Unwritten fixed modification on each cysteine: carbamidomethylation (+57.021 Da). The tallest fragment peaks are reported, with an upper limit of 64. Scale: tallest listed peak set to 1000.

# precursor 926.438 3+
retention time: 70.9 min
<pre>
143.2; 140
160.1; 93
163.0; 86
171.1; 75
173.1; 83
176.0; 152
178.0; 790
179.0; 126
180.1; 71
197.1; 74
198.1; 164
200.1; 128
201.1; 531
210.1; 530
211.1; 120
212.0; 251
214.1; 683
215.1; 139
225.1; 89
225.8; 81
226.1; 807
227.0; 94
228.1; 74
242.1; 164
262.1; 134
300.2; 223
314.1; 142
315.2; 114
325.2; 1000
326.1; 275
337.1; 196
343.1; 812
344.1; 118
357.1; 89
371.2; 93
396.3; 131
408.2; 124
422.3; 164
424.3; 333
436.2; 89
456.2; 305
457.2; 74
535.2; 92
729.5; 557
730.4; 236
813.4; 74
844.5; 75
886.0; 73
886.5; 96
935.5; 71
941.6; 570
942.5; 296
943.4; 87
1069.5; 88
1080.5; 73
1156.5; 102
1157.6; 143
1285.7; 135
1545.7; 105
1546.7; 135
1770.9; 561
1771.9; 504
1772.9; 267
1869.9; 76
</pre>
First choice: (+43.01)-VAELQPQVVPQMEESQPDGHLCSR (85%)
Mods: carbamylation on the N-terminus | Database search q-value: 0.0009 | Neutral mass: 2776.292 Da | Residues the ladder does not order: Q5-V8, P10-Q11, M12-E13, G19-H20, S23-R24
Peaks accounted for:
325.2,b3-18
343.1,b3
214.1,b2
941.6,y8
1770.9,y15
729.5,y6
1771.9,y15 M+1
456.2,b4
942.5,y8 M+1
212.0,y3^2+
730.4,y6 M+1
422.3,y3
143.2,b1
1285.7,y11
262.1,y2
1545.7,y13
1156.5,y10
535.2,y4
1069.5,y9
1869.9,y16
844.5,y7
457.2,b4 M+1
197.1,b2-17
886.0,y15^2+
935.5,y16^2+

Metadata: The proteins underwent trypsin digestion. Acquired with HCD fragmentation. The fragment scans are low resolution (about ±0.5 m/z).